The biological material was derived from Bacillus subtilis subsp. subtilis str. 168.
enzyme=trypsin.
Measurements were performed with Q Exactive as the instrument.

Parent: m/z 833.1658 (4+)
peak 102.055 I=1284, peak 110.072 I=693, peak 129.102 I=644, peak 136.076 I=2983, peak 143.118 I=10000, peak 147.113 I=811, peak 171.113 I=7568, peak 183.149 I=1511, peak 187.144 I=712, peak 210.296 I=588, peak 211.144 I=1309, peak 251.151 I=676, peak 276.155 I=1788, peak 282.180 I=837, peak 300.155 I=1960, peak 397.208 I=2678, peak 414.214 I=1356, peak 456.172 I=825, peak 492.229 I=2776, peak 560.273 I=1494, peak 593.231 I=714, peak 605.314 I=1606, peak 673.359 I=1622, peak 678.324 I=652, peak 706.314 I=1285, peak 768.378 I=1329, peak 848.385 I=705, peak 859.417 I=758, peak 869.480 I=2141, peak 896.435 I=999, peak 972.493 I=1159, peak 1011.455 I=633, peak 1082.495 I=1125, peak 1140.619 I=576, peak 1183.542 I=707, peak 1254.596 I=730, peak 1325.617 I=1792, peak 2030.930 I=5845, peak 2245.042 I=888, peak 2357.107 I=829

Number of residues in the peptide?
30 residues long.

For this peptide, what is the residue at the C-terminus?
K (lysine).

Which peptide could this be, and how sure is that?
GLEPLADYILTLPQDDHLAATADQYISEEK
How sure: 0.99

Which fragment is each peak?
147.11,y1
276.16,y2
492.23,y4
605.31,y5
768.38,y6
896.44,y7
1011.46,y8
1082.50,y9
1183.54,y10
1254.60,y11
1325.62,y12
2030.93,y18
2245.04,y20
171.11,b2
300.16,b3
397.21,b4
859.42,b8
972.49,b9
129.10,y1-H2O
143.12,a2
183.15,int. PL-CO
211.14,int. PL
251.15,int. HL
282.18,int. PLA
456.17,int. PQDD
560.27,int. PLADY
593.23,int. PQDDH
673.36,int. PLADYI
706.31,int. PQDDHL
102.06,imm E
110.07,imm H
136.08,imm Y

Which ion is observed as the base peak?
At m/z 143.118 the ion is a2, which denotes the first 2 residues (GL), charge 1+, minus CO.

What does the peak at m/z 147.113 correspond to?
Ion: y1. m/z: 147.113. Corresponds to the last residue (K), charge 1+.